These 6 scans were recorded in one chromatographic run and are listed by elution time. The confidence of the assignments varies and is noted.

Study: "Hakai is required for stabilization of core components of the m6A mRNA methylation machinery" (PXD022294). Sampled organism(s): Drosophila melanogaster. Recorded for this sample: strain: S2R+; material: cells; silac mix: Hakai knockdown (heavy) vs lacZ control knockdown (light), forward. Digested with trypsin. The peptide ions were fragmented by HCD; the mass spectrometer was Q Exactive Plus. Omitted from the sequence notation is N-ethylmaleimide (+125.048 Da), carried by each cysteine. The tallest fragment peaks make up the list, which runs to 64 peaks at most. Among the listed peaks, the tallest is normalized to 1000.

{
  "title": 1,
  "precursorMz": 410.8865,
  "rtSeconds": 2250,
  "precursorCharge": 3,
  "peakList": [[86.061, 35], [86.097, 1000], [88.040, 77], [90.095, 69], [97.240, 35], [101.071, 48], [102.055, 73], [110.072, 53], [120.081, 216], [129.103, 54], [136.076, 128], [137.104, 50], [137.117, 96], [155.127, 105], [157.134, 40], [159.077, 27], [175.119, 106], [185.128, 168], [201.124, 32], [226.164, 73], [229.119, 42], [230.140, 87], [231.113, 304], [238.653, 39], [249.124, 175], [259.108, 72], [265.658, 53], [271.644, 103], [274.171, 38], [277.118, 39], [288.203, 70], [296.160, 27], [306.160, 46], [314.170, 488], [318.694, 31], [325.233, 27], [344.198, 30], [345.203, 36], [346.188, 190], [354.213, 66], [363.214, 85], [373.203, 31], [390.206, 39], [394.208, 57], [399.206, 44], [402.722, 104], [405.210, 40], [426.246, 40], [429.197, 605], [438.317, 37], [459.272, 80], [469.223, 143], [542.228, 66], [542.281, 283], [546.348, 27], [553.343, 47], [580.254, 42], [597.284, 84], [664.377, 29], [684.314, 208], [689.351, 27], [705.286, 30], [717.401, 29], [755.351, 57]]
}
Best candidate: (+26)-KAHLASQYMR, unlikely, 25%
Precursor neutral mass: 1229.638 Da
Fragment matches:
| m/z | ion |
|---|---|
| 175.12 | y1 |
| 306.16 | y2 |
| 469.22 | y3 |
| 597.28 | y4 |
| 684.31 | y5 |
| 755.35 | y6 |
| 363.21 | b3 |
| 238.65 | b4^2 |
| 274.17 | b5^2 |
| 580.25 | y4-17 |
| 345.20 | b3-18 |
| 346.19 | b3-17 |
| 459.27 | b4-17 |
| 230.14 | b4-17^2 |
| 265.66 | b5-17^2 |
| 373.20 | b7-17^2 |
| 405.21 | p-17^3 |
| 86.10 | immonium L/I |
| 101.07 | immonium Q |
| 110.07 | immonium H |
| 136.08 | immonium Y |

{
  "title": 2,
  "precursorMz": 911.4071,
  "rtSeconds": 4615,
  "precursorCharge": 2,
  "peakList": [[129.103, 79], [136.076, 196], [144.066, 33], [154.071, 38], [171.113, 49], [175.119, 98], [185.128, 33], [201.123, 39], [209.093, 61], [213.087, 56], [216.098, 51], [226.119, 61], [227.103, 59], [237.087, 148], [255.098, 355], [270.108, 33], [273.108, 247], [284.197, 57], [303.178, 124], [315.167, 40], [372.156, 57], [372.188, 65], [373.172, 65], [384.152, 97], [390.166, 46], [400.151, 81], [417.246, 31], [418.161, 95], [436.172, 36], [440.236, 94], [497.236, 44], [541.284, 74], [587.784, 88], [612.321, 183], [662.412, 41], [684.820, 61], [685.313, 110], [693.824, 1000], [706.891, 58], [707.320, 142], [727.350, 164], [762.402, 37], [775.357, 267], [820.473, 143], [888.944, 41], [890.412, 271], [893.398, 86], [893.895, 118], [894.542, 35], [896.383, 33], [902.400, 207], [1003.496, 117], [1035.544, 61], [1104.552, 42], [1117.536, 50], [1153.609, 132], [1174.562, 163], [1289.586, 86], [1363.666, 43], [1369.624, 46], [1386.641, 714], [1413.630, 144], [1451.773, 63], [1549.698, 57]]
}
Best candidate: (ac)-ETYPDGNLYDATHGAR, probable, 85%
Intensity explained: 69%
Precursor neutral mass: 1820.800 Da
Stretches of unproven order: E1-T2, G14-A15
Fragment matches:
| m/z | ion |
|---|---|
| 175.12 | y1 |
| 303.18 | y3 |
| 440.24 | y4 |
| 541.28 | y5 |
| 612.32 | y6 |
| 727.35 | y7 |
| 890.41 | y8 |
| 1003.50 | y9 |
| 1117.54 | y10 |
| 1174.56 | y11 |
| 587.78 | y11^2 |
| 1289.59 | y12 |
| 1386.64 | y13 |
| 693.82 | y13^2 |
| 1549.70 | y14 |
| 775.36 | y14^2 |
| 273.11 | b2 |
| 436.17 | b3 |
| 1369.62 | y13-17 |
| 684.82 | y13-18^2 |
| 685.31 | y13-17^2 |
| 255.10 | b2-18 |
| 418.16 | b3-18 |
| 144.07 | a1 |
| 902.40 | p-18^2 |
| 213.09 | int(PD) |
| 270.11 | int(PDG) |
| 384.15 | int(PDGN) |
| 497.24 | int(PDGNL) |
| 136.08 | immonium Y |

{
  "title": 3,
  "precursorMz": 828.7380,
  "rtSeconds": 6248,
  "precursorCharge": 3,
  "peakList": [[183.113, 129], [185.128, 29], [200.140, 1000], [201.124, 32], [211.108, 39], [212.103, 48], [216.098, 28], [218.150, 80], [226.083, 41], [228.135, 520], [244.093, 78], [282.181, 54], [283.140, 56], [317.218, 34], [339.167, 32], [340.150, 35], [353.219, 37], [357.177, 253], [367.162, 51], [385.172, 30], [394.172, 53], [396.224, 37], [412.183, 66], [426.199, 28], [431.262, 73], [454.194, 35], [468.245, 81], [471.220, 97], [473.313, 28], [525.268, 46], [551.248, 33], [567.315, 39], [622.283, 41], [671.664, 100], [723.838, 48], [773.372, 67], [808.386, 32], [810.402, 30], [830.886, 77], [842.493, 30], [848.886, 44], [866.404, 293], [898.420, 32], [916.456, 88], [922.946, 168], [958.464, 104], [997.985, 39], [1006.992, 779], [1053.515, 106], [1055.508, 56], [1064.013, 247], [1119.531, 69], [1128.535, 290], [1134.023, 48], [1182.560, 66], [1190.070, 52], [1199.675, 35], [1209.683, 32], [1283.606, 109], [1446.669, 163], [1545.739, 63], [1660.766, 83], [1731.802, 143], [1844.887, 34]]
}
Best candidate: NIENPAIADVYTEHSCAVNVAK with an M+1 precursor, confident, 99%
Intensity explained: 88%
Precursor neutral mass: 2483.192 Da (M+1 peak)
Stretches of unproven order: N1-I2, S15-V18, A21-K22
Fragment matches:
| m/z | ion |
|---|---|
| 218.15 | y2 |
| 317.22 | y3 |
| 431.26 | y4 |
| 916.46 | y8 |
| 1053.52 | y9 |
| 1182.56 | y10 |
| 1283.61 | y11 |
| 1446.67 | y12 |
| 723.84 | y12^2 |
| 1545.74 | y13 |
| 773.37 | y13^2 |
| 1660.77 | y14 |
| 830.89 | y14^2 |
| 1731.80 | y15 |
| 866.40 | y15^2 |
| 1844.89 | y16 |
| 922.95 | y16^2 |
| 958.46 | y17^2 |
| 1006.99 | y18^2 |
| 1064.01 | y19^2 |
| 1128.54 | y20^2 |
| 228.14 | b2 |
| 357.18 | b3 |
| 471.22 | b4 |
| 201.12 | y2-17 |
| 997.99 | y18-18^2 |
| 1055.51 | y19-17^2 |
| 1119.53 | y20-18^2 |
| 211.11 | b2-17 |
| 339.17 | b3-18 |
| 340.15 | b3-17 |
| 454.19 | b4-17 |
| 551.25 | b5-17 |
| 622.28 | b6-17 |
| 200.14 | a2 |
| 185.13 | int(AI) |
| 212.10 | int(NP) |
| 216.10 | int(EN-28) |
| 226.08 | int(EN-18) |
| 244.09 | int(EN) |
| 282.18 | int(PAI) |
| 283.14 | int(NPA) |
| 353.22 | int(PAIA) |
| 396.22 | int(NPAI) |
| 412.18 | int(ENPA) |
| 468.25 | int(PAIAD) |
| 567.32 | int(PAIADV) |

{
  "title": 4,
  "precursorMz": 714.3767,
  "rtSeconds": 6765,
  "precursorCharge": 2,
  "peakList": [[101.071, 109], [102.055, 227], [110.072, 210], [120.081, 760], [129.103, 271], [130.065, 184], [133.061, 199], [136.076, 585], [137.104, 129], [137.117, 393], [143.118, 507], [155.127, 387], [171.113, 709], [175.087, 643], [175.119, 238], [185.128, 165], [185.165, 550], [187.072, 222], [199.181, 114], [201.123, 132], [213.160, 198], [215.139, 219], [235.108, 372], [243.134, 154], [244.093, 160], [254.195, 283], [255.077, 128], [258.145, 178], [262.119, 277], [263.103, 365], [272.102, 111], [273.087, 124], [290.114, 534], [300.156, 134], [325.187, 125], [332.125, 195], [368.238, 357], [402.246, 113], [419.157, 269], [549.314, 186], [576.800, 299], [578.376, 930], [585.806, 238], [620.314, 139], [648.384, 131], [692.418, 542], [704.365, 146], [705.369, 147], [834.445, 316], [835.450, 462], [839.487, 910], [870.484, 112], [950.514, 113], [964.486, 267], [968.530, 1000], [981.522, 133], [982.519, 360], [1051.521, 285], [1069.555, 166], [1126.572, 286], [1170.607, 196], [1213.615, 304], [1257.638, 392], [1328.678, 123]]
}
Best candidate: LGEGSFGEVFQVR with an M+3 precursor, probable, 90%
Intensity explained: 26%
Protein's organism: Drosophila melanogaster
Precursor neutral mass: 1426.739 Da (M+3 peak)
Stretches of unproven order: L1-G2, G4-S5, G7-E8, Q11-V12
Fragment matches:
| m/z | ion |
|---|---|
| 175.12 | y1 |
| 402.25 | y3 |
| 549.31 | y4 |
| 648.38 | y5 |
| 834.45 | y7 |
| 981.52 | y8 |
| 171.11 | b2 |
| 300.16 | b3 |
| 964.49 | y8-17 |
| 1051.52 | y9-17 |
| 143.12 | a2 |
| 101.07 | immonium Q |
| 102.06 | immonium E |
| 120.08 | immonium F |
| 835.45 | y7 13C |
| 982.52 | y8 13C |

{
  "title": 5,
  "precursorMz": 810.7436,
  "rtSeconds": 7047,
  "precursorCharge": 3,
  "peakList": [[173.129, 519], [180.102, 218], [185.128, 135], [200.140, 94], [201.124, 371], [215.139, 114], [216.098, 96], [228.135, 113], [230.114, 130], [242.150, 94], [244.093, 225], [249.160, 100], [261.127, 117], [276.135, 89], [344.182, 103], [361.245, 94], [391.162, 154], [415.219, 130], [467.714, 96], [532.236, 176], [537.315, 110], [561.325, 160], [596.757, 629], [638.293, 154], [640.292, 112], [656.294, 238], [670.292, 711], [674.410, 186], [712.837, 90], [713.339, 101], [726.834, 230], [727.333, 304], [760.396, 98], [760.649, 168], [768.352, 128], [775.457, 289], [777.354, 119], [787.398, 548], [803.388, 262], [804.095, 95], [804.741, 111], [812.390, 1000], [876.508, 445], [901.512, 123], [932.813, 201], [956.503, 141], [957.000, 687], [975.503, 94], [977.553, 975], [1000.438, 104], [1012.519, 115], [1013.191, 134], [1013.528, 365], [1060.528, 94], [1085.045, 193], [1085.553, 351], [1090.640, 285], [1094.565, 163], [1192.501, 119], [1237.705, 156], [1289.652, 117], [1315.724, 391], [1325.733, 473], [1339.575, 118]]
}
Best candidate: LM(ox)HNVAHDEEFITTTLAETIK with an M+1 precursor, confident, 99%
Intensity explained: 41%
Precursor neutral mass: 2429.209 Da (M+1 peak)
Stretches of unproven order: L1-M2, H3-D8, A17-E18, T19-K21
Fragment matches:
| m/z | ion |
|---|---|
| 361.25 | y3 |
| 561.33 | y5 |
| 674.41 | y6 |
| 775.46 | y7 |
| 876.51 | y8 |
| 977.55 | y9 |
| 1090.64 | y10 |
| 1237.71 | y11 |
| 1085.05 | y19^2 |
| 261.13 | b2 |
| 467.71 | b8^2 |
| 532.24 | b9^2 |
| 1192.50 | b10 |
| 596.76 | b10^2 |
| 1339.58 | b11 |
| 670.29 | b11^2 |
| 726.83 | b12^2 |
| 777.35 | b13^2 |
| 768.35 | b13-18^2 |
| 344.18 | int(ETI) |
| 415.22 | int(TLAE) |
| 727.33 | b12^2 13C |
| 1085.55 | y19^2 13C |

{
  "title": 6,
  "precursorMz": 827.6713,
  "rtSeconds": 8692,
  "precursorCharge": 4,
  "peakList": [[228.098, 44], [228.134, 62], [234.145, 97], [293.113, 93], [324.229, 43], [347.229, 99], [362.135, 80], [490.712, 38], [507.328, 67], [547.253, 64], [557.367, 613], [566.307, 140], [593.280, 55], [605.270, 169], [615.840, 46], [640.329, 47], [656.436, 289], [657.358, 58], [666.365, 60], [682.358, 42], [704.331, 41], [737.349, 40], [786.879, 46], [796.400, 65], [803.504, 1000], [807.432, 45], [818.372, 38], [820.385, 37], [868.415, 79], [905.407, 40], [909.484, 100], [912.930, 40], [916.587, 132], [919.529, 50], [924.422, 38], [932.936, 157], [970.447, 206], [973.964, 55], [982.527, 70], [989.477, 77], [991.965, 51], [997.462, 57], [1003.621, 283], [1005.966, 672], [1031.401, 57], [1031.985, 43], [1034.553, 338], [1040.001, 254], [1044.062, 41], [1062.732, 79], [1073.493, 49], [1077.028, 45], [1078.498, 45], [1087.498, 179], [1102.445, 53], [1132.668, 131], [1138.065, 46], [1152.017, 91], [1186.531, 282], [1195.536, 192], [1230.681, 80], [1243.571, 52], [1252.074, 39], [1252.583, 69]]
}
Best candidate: GKYYAVNIPLRDGM(ox)DDDAYESIFVPIISK with an M+2 precursor, confident, 99%
Intensity explained: 64%
Precursor neutral mass: 3306.656 Da (M+2 peak)
Stretches of unproven order: G1-V6, P9-D16, P25-I26, S28-K29
Fragment matches:
| m/z | ion |
|---|---|
| 234.15 | y2 |
| 347.23 | y3 |
| 557.37 | y5 |
| 656.44 | y6 |
| 803.50 | y7 |
| 916.59 | y8 |
| 1003.62 | y9 |
| 1132.67 | y10 |
| 682.36 | b6 |
| 796.40 | b7 |
| 909.48 | b8 |
| 912.93 | b16^2 |
| 970.45 | b17^2 |
| 1005.97 | b18^2 |
| 1087.50 | b19^2 |
| 1152.02 | b20^2 |
| 1195.54 | b21^2 |
| 1252.07 | b22^2 |
| 997.46 | b18-17^2 |
| 1078.50 | b19-18^2 |
| 1186.53 | b21-18^2 |
| 1243.57 | b22-17^2 |
| 228.13 | int(NI) |
| 293.11 | int(YE) |
| 324.23 | int(IPL) |
| 1252.58 | b22^2 13C |